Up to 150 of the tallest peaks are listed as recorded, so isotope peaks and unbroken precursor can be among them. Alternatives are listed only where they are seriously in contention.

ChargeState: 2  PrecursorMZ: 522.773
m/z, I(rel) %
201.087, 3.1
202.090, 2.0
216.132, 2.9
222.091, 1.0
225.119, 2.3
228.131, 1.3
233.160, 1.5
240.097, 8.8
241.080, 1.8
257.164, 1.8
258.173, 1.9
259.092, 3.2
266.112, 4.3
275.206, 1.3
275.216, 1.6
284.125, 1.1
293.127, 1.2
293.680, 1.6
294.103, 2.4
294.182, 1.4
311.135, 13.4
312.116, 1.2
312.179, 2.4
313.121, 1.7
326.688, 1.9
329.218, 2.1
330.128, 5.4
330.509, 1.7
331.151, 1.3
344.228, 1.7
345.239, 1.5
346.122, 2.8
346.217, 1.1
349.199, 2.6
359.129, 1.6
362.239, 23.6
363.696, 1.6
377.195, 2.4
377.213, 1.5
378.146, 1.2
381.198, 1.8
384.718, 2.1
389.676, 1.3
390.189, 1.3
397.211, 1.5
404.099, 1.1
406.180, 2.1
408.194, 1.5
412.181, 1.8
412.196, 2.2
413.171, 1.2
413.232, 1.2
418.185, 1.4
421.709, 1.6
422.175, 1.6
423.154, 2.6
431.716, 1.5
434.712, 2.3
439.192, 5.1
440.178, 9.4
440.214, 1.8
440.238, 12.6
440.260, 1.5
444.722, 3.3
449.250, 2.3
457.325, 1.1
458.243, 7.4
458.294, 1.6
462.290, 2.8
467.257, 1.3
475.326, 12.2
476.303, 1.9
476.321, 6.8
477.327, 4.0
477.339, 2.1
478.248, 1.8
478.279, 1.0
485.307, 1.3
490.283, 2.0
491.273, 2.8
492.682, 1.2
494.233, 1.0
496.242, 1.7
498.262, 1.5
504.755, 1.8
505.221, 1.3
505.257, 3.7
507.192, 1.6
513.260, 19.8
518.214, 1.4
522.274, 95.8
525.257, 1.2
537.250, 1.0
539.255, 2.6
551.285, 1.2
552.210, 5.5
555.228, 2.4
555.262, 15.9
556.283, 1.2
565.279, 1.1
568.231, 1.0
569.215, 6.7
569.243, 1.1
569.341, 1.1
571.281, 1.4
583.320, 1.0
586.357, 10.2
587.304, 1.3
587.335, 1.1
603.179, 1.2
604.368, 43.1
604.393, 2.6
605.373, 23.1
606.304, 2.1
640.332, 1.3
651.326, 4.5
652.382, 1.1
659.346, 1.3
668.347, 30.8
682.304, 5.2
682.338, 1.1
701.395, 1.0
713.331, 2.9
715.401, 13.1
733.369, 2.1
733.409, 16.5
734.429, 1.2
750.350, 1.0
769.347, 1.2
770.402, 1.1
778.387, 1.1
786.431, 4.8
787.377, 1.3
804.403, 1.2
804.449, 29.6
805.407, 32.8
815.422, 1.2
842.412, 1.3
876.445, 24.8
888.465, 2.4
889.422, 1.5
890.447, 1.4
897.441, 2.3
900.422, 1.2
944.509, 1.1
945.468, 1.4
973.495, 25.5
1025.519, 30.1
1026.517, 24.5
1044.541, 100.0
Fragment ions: 312.179 (y2 +HR), 440.238 (y3 +Q), 555.262 (y4 +D), 668.347 (y5 +I), 805.407 (y6 +H), 876.445 (y7 +A), 973.495 (y8 +P), 377.195 (b4), 490.283 (b5 +I), 733.369 (b7 +DQ), 537.250 (y4-H2O), 651.326 (y5-NH3), 478.248 (y8-H2O(2+)), 587.304 (b6-H2O), 349.199 (a4), 1044.541 (prec), 494.233 (internal HIDQ)
Top candidate: APAHIDQHR (0.99)
PTMs: none
Elemental formula: C44H69N17O13
Monoisotopic mass: 1043.5261 Da
Cleavages seen: 7 of 8
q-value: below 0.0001
Protein: Holdfast glycosyl transferase family 2 protein HfsL (hfsL, A0A0H3C8V6)
Residues: 126-134
Neutral mass: 1043.531 Da
Order taken from the database: H8-R9

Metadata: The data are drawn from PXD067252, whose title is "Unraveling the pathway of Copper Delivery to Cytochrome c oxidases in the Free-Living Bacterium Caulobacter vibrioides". Sample: Caulobacter vibrioides NA1000. Recorded for this sample: strain: NA1000; material: whole cells. The proteins had been digested by trypsin. For these measurements the instrument was timsTOF Pro.